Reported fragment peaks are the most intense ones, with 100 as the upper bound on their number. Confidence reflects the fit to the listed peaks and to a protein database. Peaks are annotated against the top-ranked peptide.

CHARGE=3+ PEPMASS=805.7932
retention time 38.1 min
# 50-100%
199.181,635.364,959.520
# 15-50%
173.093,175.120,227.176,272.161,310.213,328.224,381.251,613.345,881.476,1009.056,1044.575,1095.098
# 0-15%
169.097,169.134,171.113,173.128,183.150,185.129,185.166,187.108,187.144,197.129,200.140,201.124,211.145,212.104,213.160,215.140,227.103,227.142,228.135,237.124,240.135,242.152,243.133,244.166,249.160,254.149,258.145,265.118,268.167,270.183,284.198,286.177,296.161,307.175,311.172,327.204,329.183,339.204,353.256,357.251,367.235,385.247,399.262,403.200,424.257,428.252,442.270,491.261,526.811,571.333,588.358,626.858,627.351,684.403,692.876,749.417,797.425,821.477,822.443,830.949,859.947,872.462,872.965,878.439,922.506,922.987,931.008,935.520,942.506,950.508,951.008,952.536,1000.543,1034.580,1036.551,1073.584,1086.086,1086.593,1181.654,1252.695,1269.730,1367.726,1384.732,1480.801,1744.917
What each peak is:
171.113: internal AV
173.093: internal TA
173.128: internal VT-CO
175.120: y1
187.144: internal IT-CO
197.129: internal IT-H2O
199.181: a2
201.124: internal VT
215.140: internal IT
227.176: b2
228.135: internal AVG
237.124: internal TY-CO
240.135: internal GVT-H2O
254.149: internal TAV-H2O
258.145: internal GVT
265.118: internal TY
268.167: internal ITA-H2O
272.161: internal TAV
286.177: internal ITA
310.213: b3-H2O
327.204: internal AVGV
328.224: b3
329.183: internal TAVG
381.251: b4-H2O
385.247: internal ITAV
399.262: b4
571.333: y5-NH3
588.358: y5
635.364: y11(2+)
692.876: y12(2+)
749.417: y13(2+)
821.477: y7-NH3
822.443: y14-NH3(2+)
830.949: y14(2+)
872.462: y15-H2O(2+)
872.965: y15-NH3(2+)
881.476: y15(2+)
931.008: y16(2+)
935.520: y8-NH3
950.508: y17-H2O(2+)
951.008: y17-NH3(2+)
959.520: y17(2+)
1000.543: y18-NH3(2+)
1009.056: y18(2+)
1034.580: y9-NH3
1044.575: y19(2+)
1086.086: y20-H2O(2+)
1086.593: y20-NH3(2+)
1095.098: y20(2+)
1181.654: y10-NH3
1252.695: y11-NH3
1269.730: y11
1367.726: y12-NH3
1480.801: y13-NH3
1744.917: y15-NH3
Suggested sequence: LITAVGVTYLDAFVNHLSAVRR
Estimated probability: 0.99
Mods: none
Formula: C110H179N31O30
Precursor error: +5.9 ppm
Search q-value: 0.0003
Residues the ladder does not order: A12-L17, S18-R21

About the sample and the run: Sampled organism(s): Nitrospira moscoviensis. Recorded for this sample: strain: M-1; genome: NZ_CP011801.1; material: cells; medium: NOB mineral salts medium with nitrite; setting: membrane bioreactor, steady state; extract: membrane protein fraction (DDM solubilised). enzyme=trypsin. The measurements were made on Q Exactive.